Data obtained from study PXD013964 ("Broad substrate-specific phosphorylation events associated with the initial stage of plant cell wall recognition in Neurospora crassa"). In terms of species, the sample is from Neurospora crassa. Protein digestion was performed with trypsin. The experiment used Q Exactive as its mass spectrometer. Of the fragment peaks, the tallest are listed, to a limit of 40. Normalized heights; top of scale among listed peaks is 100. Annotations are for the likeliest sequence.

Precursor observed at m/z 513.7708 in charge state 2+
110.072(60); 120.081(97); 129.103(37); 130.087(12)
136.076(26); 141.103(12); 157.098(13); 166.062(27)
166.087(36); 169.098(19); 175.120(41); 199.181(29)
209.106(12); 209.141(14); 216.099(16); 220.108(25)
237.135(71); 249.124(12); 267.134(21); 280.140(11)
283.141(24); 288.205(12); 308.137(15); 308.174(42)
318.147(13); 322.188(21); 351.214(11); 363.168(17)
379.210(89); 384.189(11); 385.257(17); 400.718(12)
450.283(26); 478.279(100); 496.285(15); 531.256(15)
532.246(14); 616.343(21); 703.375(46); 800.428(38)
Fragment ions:
y1 166.087
y2 267.134
b2 237.135
b3 308.174
b4 379.210
b5 478.279
y2-18 249.124
y3-18 363.168
y5-18 531.256
y5-17 532.246
a2 209.141
a4 351.214
a5 450.283
internal PA-28 141.103
internal PA 169.098
internal HA 209.106
internal NT 216.099
internal HAA 280.140
internal PAN 283.141
internal PANT 384.189
imm H 110.072
imm F 120.081
Suggested sequence: VHAAVPANTF
Conf.: near certain, 99%
Formula: C47H71N13O13
Theoretical neutral mass: 1025.5294 Da
Explained intensity: 63%
Bond coverage: 6 of 9
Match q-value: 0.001
Protein: Nascent polypeptide-associated complex subunit beta (npc-2, Q7SDU4)
Protein positions: 77-86
Protein's organism: Neurospora crassa
Specificity: one end was not made by the enzyme
Order taken from the database: V1-H2, P6-N8